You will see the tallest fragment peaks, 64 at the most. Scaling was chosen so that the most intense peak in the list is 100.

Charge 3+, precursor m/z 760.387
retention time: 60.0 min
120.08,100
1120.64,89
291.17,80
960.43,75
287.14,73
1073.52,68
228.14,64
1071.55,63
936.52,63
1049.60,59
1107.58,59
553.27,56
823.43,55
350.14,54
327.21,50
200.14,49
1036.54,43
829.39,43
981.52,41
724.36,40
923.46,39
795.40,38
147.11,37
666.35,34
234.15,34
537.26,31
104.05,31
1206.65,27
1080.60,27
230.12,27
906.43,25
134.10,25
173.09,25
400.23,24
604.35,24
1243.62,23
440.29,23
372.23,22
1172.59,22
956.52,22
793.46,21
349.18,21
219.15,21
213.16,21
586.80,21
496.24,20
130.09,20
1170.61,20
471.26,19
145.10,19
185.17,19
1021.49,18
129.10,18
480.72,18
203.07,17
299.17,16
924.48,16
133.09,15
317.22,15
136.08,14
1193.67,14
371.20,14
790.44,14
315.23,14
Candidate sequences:
1) LRGEDSNGMLVALQEIGFDSK, highly likely
Calculated mass: 2278.1263 Da
Intensity explained: 47%
Bonds covered: 13 of 20
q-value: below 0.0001
Fragment assignments:
- imm. M, 104.05
- imm. F, 120.08
- y1-H2O, 129.10
- y1-NH3, 130.09
- y1, 147.11
- internal LV-CO, 185.17
- internal DS, 203.07
- internal LV, 213.16
- y2, 234.15
- y3, 349.18
- internal FDS, 350.14
- internal LQE, 371.20
- b9^2, 480.72
- y4, 496.24
- b10^2, 537.26
- y5, 553.27
- b11^2, 586.80
- y6, 666.35
- y7, 795.40
- b8, 829.39
- y8-NH3, 906.43
- y8, 923.46
- b9, 960.43
- y9, 1036.54
- b10, 1073.52
- y10, 1107.58
- b11, 1172.59
- y11, 1206.65
- b12, 1243.62
Looks chimeric with: TANIALLVYEDGIK/2 at m/z 760.43, with b2 173.09, b3 287.14, y3 317.22, b4 400.23, b5 471.26, y6 724.36, y7 823.43, y8 936.52, y9 1049.60, y10 1120.64

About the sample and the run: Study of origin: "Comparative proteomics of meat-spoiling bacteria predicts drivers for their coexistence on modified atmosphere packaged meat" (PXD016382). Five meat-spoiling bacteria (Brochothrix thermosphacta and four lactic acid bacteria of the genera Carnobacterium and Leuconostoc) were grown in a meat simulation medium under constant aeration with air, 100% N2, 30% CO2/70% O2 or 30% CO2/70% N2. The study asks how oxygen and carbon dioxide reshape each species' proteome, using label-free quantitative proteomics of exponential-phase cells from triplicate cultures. Sample details: material: bacterial cells; medium: meat simulation medium; time: exponential growth phase. Proteins were proteolysed with trypsin. Fragmentation by HCD; spectra measured on Q Exactive HF-X.